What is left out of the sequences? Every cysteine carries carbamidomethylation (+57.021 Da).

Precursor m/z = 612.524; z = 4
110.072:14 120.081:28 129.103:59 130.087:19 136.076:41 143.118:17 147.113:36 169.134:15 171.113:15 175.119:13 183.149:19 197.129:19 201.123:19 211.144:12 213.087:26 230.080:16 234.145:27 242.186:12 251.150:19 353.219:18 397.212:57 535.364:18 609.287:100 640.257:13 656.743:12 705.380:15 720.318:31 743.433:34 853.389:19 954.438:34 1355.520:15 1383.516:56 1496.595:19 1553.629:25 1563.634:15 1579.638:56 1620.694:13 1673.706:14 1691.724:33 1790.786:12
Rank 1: LGDNEGAVADCTAALTLQPDYSK with a calcium ion in place of two protons (+37.947 Da); the site is not settled
Posterior probability: 40%
Assignments: 609.287 -> y5; 129.103 -> y1-H2O; 397.212 -> y3; 1383.516 -> b14; 1579.638 -> b16-H2O; 136.076 -> Y immonium; 147.113 -> y1; 1691.724 -> y15; 720.318 -> y6-NH3; 234.145 -> y2; 213.087 -> internal PD; 130.087 -> y1-NH3; 1496.595 -> b15; 143.118 -> a2; 171.113 -> b2; 1355.520 -> a14; 1673.706 -> y15-H2O; 640.257 -> b7-NH3; 1620.694 -> y14; 1790.786 -> y16

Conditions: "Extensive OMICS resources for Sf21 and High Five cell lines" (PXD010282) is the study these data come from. Species listed for the study: Spodoptera frugiperda and Trichoplusia ni. Recorded for this sample: strain: Sf21; material: cells; extract: tryptic peptides, high pH reversed-phase prefractionated; method: MaxQuant Andromeda peak list, HCD FTMS. The proteins underwent trypsin digestion. Where isotope peaks gave a fragment's charge, it was converted to its singly charged m/z.